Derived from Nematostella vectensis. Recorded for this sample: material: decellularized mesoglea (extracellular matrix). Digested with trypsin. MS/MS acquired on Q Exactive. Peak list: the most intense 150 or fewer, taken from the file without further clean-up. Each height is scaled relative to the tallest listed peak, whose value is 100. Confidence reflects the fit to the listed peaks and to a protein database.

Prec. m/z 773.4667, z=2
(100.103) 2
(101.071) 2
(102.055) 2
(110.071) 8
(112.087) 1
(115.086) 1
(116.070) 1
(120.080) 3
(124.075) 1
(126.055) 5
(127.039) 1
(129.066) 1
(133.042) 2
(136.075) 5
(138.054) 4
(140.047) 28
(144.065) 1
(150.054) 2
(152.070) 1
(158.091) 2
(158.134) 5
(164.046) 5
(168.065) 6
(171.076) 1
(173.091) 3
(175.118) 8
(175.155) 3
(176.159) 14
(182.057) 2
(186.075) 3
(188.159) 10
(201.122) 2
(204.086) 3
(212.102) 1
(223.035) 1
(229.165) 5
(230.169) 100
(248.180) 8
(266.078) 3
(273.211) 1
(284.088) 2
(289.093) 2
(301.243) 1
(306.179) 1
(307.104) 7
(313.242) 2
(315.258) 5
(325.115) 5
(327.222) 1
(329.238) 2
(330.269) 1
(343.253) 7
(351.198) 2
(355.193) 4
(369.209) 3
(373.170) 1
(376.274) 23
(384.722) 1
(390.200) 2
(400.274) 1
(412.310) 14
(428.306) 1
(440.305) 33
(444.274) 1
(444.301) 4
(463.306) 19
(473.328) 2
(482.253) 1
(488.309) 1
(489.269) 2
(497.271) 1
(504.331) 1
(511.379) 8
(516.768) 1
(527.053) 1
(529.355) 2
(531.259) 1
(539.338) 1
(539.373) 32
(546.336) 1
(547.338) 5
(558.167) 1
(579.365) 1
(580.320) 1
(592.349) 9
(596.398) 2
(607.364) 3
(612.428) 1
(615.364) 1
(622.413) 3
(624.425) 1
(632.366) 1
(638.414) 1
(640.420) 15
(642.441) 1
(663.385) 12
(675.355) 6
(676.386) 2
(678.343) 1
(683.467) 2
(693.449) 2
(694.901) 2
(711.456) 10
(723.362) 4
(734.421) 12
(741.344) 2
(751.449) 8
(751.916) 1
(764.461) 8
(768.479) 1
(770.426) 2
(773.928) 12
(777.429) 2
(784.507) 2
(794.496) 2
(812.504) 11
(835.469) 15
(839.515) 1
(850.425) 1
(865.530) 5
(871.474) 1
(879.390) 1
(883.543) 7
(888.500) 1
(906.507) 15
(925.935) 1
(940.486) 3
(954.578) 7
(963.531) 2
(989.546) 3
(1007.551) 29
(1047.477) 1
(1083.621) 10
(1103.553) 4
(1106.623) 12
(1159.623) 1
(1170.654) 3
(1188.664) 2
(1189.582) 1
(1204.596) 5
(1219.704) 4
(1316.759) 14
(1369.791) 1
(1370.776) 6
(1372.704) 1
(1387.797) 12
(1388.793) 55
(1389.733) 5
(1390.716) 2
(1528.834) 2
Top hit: [TMT6plex]-PLVTATAAESK[TMT6plex]
P(correct): 0.99
Modified residues: a TMT 6/10/11-plex tag on the N-terminus and a TMT 6/10/11-plex tag on K11
Elemental formula: C63[13C]8H122N14[15N]2O21
Intensity explained: 52%
Bond coverage: 10 of 10
Organism: Nematostella vectensis
Interpreted peaks: 102.055 imm. E, 173.091 internal TA, 201.122 internal VT, 230.169 intact tag, 327.222 b1+, 373.170 internal TAAE, 376.274 y1+, 412.310 a2+, 440.305 b2+, 463.306 y2+, 511.379 a3+, 539.373 b3+, 592.349 y3+, 612.428 a4+, 622.413 b4-H2O+, 640.420 b4+, 663.385 y4+, 683.467 a5+, 693.449 b5-H2O+, 711.456 b5+, 734.421 y5+, 764.461 precursor-H2O++, 784.507 a6+, 794.496 b6-H2O+, 812.504 b6+, 835.469 y6+, 865.530 b7-H2O+, 883.543 b7+, 888.500 y7-H2O+, 906.507 y7+, 954.578 b8+, 989.546 y8-H2O+, 1007.551 y8+, 1083.621 b9+, 1106.623 y9+, 1170.654 b10+, 1219.704 y10+